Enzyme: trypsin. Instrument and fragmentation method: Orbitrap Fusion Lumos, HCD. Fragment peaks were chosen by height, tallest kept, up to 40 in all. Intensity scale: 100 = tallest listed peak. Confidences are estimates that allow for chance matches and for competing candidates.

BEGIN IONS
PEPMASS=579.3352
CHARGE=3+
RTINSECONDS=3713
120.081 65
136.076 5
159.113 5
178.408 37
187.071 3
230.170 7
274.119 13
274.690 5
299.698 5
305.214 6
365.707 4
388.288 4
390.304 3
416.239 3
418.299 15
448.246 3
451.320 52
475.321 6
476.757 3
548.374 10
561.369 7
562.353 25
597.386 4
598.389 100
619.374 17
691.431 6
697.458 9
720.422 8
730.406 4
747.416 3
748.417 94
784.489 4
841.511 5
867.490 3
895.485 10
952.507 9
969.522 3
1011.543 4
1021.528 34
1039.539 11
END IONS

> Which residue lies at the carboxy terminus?
It is lysine (K).

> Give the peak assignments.
- 451.32: y1
- 598.39: y2
- 299.70: y2(2+)
- 697.46: y3
- 784.49: y4
- 841.51: y5
- 418.30: b1
- 475.32: b2
- 562.35: b3
- 619.37: b4
- 748.42: b5
- 895.49: b6
- 952.51: b7
- 1039.54: b8
- 730.41: b5-H2O
- 1021.53: b8-H2O
- 390.30: a1
- 720.42: a5
- 867.49: a6
- 1011.54: a8
- 187.07: int(GE)
- 120.08: Imm-F
- 305.21: cleaved tag

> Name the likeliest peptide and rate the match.
1. (+304.21)-IGSGEFGSVFK(+304.21), almost certain, 99%